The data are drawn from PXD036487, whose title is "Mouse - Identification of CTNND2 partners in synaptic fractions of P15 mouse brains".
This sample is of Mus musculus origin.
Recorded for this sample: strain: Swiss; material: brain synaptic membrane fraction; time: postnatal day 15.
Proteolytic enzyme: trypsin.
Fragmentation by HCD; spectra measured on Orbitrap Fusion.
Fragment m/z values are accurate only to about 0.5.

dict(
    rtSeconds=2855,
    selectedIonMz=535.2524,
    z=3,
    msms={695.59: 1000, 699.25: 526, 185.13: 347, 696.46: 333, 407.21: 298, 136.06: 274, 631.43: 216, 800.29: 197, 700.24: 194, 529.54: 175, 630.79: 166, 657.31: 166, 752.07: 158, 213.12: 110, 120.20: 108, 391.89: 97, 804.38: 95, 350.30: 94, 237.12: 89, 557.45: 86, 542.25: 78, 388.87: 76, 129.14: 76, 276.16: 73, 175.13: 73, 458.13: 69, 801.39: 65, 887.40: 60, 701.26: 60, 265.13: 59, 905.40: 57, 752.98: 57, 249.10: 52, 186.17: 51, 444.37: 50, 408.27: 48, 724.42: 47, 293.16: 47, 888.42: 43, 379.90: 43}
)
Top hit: GDKQLDFTYEMTR (confidence 99%)
Modifications: none | Chemical formula: C69H106N18O24S | Theoretical neutral mass: 1602.7348 Da | Precursor error: +0.4 ppm | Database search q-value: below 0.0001 | Taxon: Mus musculus
Matched peaks: y1 at 175.13 | y2 at 276.16 | y3 at 407.21 | y5 at 699.25 | y5++ at 350.30 | y6 at 800.29 | b5 at 542.25 | b6 at 657.31 | b7 at 804.38 | b8 at 905.40 | y6-H2O++ at 391.89 | b8-H2O at 887.40 | b8-H2O++ at 444.37 | parent-H2O+++ at 529.54 | F immonium at 120.20 | Y immonium at 136.06 | y3 iso1 at 408.27 | y5 iso1 at 700.24 | y6 iso1 at 801.39